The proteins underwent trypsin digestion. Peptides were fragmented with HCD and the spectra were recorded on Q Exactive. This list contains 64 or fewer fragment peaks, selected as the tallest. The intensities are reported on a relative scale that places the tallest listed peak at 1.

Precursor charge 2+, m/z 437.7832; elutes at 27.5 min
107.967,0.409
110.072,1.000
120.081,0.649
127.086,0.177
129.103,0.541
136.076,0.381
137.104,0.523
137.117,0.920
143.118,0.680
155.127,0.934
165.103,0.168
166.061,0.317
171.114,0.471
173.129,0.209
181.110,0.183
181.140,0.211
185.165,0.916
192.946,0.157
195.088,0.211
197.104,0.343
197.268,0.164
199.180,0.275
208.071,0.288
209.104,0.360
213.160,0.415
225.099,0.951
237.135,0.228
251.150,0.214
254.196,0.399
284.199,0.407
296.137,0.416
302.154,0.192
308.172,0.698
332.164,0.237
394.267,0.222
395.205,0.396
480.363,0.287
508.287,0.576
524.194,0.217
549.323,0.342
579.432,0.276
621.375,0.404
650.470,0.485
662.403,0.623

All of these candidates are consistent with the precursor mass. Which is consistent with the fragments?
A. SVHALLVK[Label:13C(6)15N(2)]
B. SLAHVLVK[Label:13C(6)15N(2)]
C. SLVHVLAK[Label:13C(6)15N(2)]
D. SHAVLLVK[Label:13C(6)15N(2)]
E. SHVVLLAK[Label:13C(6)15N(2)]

D. b and y ions with a match: 7 for A, 5 for B, 2 for C, 11 for D and 4 for E.

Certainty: near certain, 99%
Labelled peaks: 155.127: y1+, 254.196: y2+, 480.363: y4+, 579.432: y5+, 650.470: y6+, 394.267: y7++, 225.099: b2+, 296.137: b3+, 395.205: b4+, 508.287: b5+, 621.375: b6+, 137.117: y1-H2O+, 197.104: a2+, 284.199: int AVL, 308.172: int HAV, 110.072: imm(H)